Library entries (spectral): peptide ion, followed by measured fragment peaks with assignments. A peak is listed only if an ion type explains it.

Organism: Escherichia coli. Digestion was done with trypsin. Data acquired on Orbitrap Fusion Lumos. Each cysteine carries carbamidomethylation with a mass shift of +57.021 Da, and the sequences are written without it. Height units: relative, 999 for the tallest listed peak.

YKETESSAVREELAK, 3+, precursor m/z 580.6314
147.113	125 [y1]
200.139	20 [y2-H2O]
203.102	29 [internal-ET-CO]
213.087	35 [internal-ET-H2O]
218.150	105 [y2]
231.097	38 [internal-ET]
275.139	68 [b2-NH3]
292.166	160 [b2]
331.234	42 [y3]
403.197	24 [b3-H2O]
421.208	74 [b3]
460.276	17 [y4]
526.278	214 [y14³⁺]
526.612	239 [y14³⁺ iso1]
545.299	107 [y10²⁺]
574.628	40 [p-H2O³⁺]
609.820	85 [y11²⁺]
651.338	23 [y12-H2O²⁺]
660.344	369 [y12²⁺]
705.331	31 [b12²⁺]
705.832	43 [b12²⁺ iso1]
715.860	240 [y13-H2O²⁺]
724.865	999 [y13²⁺]
745.420	22 [y6]
761.873	30 [b13²⁺]
779.908	13 [y14-H2O²⁺]
780.407	17 [y14-NH3²⁺]
788.912	142 [y14²⁺]
797.391	27 [b14²⁺]
797.893	31 [b14²⁺ iso1]
844.488	22 [y7]
915.525	24 [y8]
1002.558	35 [y9]
1089.590	61 [y10]
1218.632	33 [y11]
Assignment confidence: confident, 99%

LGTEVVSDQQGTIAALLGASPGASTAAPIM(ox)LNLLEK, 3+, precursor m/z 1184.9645
226.119	179 [internal-PGA]
242.114	81 [internal-SPG]
313.151	165 [internal-GASP]
358.179	118 [internal-PIM(ox)]
383.192	97 [b4-H2O]
389.239	101 [y3]
401.203	135 [b4]
471.263	122 [internal-PIM(ox)L]
472.277	85 [a5]
482.261	109 [b5-H2O]
500.272	217 [b5]
502.324	82 [y4]
543.815	109 [y9²⁺]
581.329	203 [b6-H2O]
585.306	133 [internal-PIM(ox)LN]
599.341	330 [b6]
616.366	156 [y5]
698.390	150 [internal-PIM(ox)LNL]
729.451	126 [y6]
812.488	136 [y7-CH4SO]
821.448	189 [y16²⁺]
821.949	230 [y16²⁺ iso1]
876.484	172 [y7]
1022.625	538 [y9-CH4SO]
1057.515	120 [b10]
1086.624	999 [y9]
1093.662	238 [y10-CH4SO]
1157.658	420 [y10]
1164.700	100 [y11-CH4SO]
1197.575	314 [b12-H2O]
1215.584	252 [b12]
1228.698	263 [y11]
1310.658	123 [b13-H2O]
1328.674	91 [b13]
1329.744	132 [y12]
1352.779	144 [y13-CH4SO]
1416.776	157 [y13]
1452.735	120 [b15-H2O]
1470.742	218 [b15]
1577.892	331 [y16-CH4SO]
1641.889	572 [y16]
1728.921	164 [y17]
Assignment confidence: confident, 99%

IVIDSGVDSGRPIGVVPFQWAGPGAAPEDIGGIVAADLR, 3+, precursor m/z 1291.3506
175.119	36 [y1]
185.165	80 [a2]
213.159	117 [b2]
217.133	45 [internal-PF-CO]
226.118	61 [internal-AGP]
245.129	50 [internal-PF]
283.140	33 [internal-AGPG]
288.203	394 [y2]
297.156	54 [internal-PGAA]
342.130	65 [internal-PED]
373.187	197 [internal-PFQ]
403.229	43 [y3]
474.267	40 [y4]
545.304	70 [y5]
559.266	46 [internal-PFQW]
630.304	71 [internal-PFQWA]
644.373	81 [y6]
663.356	78 [y13²⁺]
687.325	36 [internal-PFQWAG]
811.431	94 [y17²⁺]
814.477	74 [y8]
839.940	56 [y18²⁺]
871.499	205 [y9]
984.582	255 [y10]
1099.569	70 [b11]
1099.606	72 [y11]
1154.589	33 [y23²⁺]
1194.629	34 [b24-NH3²⁺]
1228.652	32 [y12]
1281.713	36 [a13]
1285.678	34 [p-NH3³⁺]
1309.711	79 [b13]
1325.707	999 [y13]
1396.743	297 [y14]
1437.805	33 [a15]
1465.800	109 [b15]
1467.781	65 [y15]
1524.802	54 [y16]
1536.870	223 [a16]
1564.866	538 [b16]
1594.824	32 [y32²⁺]
1621.856	211 [y17]
1678.872	280 [y18]
1749.912	111 [y19]
1935.993	46 [y20]
Assignment confidence: confident, 99%